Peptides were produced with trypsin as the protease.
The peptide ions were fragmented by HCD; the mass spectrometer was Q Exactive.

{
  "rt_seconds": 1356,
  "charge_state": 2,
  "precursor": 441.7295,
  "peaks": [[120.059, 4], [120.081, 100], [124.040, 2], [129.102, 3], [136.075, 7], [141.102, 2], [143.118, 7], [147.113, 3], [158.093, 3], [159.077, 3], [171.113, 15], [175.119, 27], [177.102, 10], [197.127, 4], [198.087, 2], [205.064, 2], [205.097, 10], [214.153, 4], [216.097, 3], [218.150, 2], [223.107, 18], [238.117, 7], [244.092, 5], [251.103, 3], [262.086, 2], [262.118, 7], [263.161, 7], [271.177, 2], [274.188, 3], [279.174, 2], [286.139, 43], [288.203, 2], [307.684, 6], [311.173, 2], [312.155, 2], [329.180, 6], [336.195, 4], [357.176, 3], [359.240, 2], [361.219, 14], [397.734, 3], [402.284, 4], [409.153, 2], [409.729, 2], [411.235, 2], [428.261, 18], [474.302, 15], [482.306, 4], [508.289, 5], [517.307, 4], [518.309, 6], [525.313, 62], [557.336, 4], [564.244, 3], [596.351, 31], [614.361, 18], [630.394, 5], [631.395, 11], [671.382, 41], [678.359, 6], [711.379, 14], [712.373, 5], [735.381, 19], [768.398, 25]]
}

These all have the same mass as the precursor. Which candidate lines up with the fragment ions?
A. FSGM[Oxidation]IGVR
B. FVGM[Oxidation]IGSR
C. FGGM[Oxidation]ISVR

C

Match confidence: confident
Labelled peaks:
mz,ion
120.081,imm. F
671.382,y7-CH4SO
175.119,y1
735.381,y7
614.361,y6-CH4SO
474.302,y4
361.219,y3
205.097,b2
177.102,a2
262.118,b3
678.359,y6
557.336,y5-CH4SO
158.093,y1-NH3
274.188,y2
409.729,p-CH4SO²⁺
279.174,y5-CH4SO²⁺
409.153,b4
262.086,int GGM[Oxidation]
311.173,y5²⁺